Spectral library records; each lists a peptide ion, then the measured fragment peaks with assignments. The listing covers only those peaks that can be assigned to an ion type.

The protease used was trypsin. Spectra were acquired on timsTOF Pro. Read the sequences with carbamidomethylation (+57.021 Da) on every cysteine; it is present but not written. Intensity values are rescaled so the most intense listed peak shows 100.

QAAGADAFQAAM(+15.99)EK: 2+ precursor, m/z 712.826
```
254.111:15 (b3-NH3)
271.139:15 (b3)
423.191:15 (y3)
497.196:53 (b6-NH3)
565.262:100 (y5)
568.228:12 (b7-NH3)
604.270:15 (y12-H2O^2+)
693.314:73 (y6)
776.395:37 (y7-CH4SO)
840.390:63 (y7)
911.429:14 (y8)
962.456:12 (y9-CH4SO)
1026.455:16 (y9)
1097.495:23 (y10)
1154.519:30 (y11)
1225.561:32 (y12)
```
Certainty: 99%

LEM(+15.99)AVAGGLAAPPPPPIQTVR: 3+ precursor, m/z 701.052
```
357.215:3 (y6^2+)
447.193:3 (int EM(+15.99)AV)
461.212:4 (b4)
532.282:4 (a5)
560.275:6 (b5)
586.840:5 (y11^2+)
631.309:2 (b6)
688.343:5 (b7)
713.424:4 (y6)
717.362:5 (a8)
745.353:25 (b8)
793.459:3 (y7-NH3)
810.485:18 (y7)
840.418:4 (b9-H2O)
858.433:17 (b9)
865.473:3 (b10-CH4SO)
907.533:72 (y8)
929.477:12 (b10)
1000.506:5 (b11)
1004.588:61 (y9)
1101.639:100 (y10)
```
Certainty: 99%

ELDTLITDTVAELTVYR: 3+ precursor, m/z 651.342
```
269.650:2 (y4^2+)
321.156:4 (y2-NH3)
338.183:3 (y2)
340.151:5 (b3-H2O)
437.248:9 (y3)
441.199:14 (b4-H2O)
459.206:5 (b4)
538.297:42 (y4)
544.299:16 (a5)
554.280:21 (b5-H2O)
572.291:10 (b5)
633.372:4 (y5-H2O)
667.365:6 (b6-H2O)
685.381:22 (b6)
762.414:3 (y6-H2O)
763.395:4 (y6-NH3)
768.411:3 (b7-H2O)
780.426:49 (y6)
833.446:10 (y7-H2O)
851.461:100 (y7)
1002.494:3 (b9)
1003.497:4 (b9 M+1)
1051.589:5 (y9)
```
Certainty: 99%

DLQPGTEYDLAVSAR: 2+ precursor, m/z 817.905
```
333.187:2 (y3)
357.174:4 (b3)
432.255:2 (y4)
503.290:8 (y5)
616.377:8 (y6)
630.811:5 (y12-H2O^2+)
694.846:9 (y13-H2O^2+)
731.407:7 (y7)
809.406:2 (precursor-NH3^2+)
894.469:7 (y8)
1023.522:5 (y9)
1181.569:2 (y11)
1278.629:100 (y12)
1389.673:10 (b13)
1634.796:55 (precursor)
```
Certainty: 99%